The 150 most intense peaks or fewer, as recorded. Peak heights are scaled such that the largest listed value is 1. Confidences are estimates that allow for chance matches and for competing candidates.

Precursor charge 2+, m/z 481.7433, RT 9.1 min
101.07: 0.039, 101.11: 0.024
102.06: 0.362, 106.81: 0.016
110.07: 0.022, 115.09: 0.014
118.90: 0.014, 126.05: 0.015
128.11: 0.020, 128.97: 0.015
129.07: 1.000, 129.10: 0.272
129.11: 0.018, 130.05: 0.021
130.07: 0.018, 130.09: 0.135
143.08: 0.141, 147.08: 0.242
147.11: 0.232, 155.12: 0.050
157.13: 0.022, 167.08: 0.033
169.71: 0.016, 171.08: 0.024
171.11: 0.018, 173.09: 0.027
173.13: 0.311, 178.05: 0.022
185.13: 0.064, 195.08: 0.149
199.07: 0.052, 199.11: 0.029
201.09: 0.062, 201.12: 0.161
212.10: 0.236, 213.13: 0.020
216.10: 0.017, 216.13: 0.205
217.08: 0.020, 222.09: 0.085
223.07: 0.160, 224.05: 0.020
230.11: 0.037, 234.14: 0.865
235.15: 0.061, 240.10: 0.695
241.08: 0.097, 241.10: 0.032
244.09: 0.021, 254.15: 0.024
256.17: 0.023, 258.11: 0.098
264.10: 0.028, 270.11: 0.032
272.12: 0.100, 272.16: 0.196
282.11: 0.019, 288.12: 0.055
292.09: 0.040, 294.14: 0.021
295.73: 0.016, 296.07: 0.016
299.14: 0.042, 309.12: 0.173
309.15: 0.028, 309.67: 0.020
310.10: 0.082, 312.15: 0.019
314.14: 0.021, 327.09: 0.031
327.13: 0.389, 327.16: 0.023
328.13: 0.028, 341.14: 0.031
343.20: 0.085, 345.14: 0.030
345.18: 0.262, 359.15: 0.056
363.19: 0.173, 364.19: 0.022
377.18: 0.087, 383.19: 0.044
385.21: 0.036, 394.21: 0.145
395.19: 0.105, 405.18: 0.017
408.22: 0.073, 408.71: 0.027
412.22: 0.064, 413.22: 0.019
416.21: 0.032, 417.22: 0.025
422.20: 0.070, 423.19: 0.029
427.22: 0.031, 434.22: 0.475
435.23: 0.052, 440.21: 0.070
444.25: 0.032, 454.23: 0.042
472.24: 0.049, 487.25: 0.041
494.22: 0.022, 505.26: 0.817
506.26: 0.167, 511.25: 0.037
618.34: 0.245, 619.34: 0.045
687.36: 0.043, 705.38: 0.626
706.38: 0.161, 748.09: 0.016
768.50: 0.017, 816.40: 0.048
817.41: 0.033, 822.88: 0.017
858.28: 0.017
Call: EQSLAAESK
Probability correct: 0.99
PTMs: none | Chemical formula: C39H67N11O17 | Calculated mass: 961.4716 Da | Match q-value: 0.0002 | Protein match: Kinesin-like protein KIF11 (KIF11, P52732) | Residues the ladder does not order: E1-Q2
What each peak is: 234.14 y2, 505.26 y5, 240.10 b2-H2O, 705.38 y7, 434.22 y4, 327.13 b3-H2O, 102.06 a1, 173.13 SL-CO internal, 129.10 y1-H2O, 345.18 y3-H2O, 618.34 y6, 147.11 y1, 216.13 y2-H2O, 272.16 SLA internal, 363.19 y3, 506.26 y5 13C, 706.38 y7 13C, 201.12 SL internal, 143.08 AA internal, 130.09 y1-NH3, 272.12 AAE internal, 258.11 b2, 241.08 b2-NH3, 343.20 SLAA internal, 408.22 y8-H2O++, 440.21 b4-H2O, 185.13 LA internal, 201.09 AE internal, 235.15 y2 13C, 359.15 AAES internal, 288.12 AES internal, 435.23 y4 13C, 199.07 ES-H2O internal, 816.40 y8-NH3, 619.34 y6 13C, 687.36 y7-H2O, 487.25 y5-H2O, 101.07 Imm-Q, 230.11 a2, 511.25 b5-H2O, 385.21 LAAE internal, 817.41 y8-NH3 13C, 270.11 AES-H2O internal, 241.10 b2-H2O 13C, 416.21 y4-H2O, 345.14 b3, 328.13 b3-H2O 13C, 173.09 AE-CO internal, 101.11 Imm-K, 254.15 SLA-H2O internal, 256.17 LAA internal, 364.19 y3 13C, 157.13 LA-CO internal, 309.67 y6++, 217.08 ES internal, 216.10 QS internal, 115.09 AA-CO internal

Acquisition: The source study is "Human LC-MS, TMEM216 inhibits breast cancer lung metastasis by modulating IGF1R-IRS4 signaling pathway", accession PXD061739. Material from Homo sapiens was analysed. Proteins were subjected to digestion with trypsin. For these measurements the instrument was Q Exactive and fragmentation was done by HCD.